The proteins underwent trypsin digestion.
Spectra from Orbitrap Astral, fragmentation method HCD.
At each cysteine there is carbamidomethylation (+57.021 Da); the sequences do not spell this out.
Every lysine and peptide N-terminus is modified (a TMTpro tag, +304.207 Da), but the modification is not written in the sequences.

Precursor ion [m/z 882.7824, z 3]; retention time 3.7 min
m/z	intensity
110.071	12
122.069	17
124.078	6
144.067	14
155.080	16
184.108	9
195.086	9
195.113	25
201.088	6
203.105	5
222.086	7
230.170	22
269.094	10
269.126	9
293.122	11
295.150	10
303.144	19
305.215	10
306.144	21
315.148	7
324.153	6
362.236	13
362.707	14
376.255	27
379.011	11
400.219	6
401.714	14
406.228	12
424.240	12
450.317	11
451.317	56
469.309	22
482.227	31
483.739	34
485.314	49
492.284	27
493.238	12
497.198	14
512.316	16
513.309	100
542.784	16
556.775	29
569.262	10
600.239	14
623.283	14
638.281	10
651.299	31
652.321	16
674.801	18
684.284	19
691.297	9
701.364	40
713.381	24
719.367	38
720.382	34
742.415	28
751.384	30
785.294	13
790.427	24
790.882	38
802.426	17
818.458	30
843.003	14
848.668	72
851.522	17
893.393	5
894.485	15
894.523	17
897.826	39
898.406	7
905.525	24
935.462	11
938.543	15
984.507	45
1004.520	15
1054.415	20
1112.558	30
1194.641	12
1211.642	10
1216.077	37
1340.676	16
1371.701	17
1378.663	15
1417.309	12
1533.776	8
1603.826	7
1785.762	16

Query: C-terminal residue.
The residue is lysine (K).

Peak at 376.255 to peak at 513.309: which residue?
With a residue mass of 137.059, histidine (H) matches the gap of 137.054.

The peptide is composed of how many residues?
It contains 20 residues.

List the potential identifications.
- AHPNMEAGPPESGESTDALK (confident, 99%)

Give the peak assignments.
imm. H at 110.071, cleaved tag at 305.215, internal PPE-H2O at 306.144, internal PPE at 324.153, b4++ at 362.707, b1 at 376.255, y1 at 451.317, b6-H2O++ at 483.739, a2 at 485.314, b2 at 513.309, b8++ at 556.775, internal PNMEAG at 600.239, y11++ at 719.367, y5 at 851.522, b15++ at 898.406, y6 at 938.543, b6 at 984.507, b8 at 1112.558, y9-NH3 at 1194.641, y9 at 1211.642, y10 at 1340.676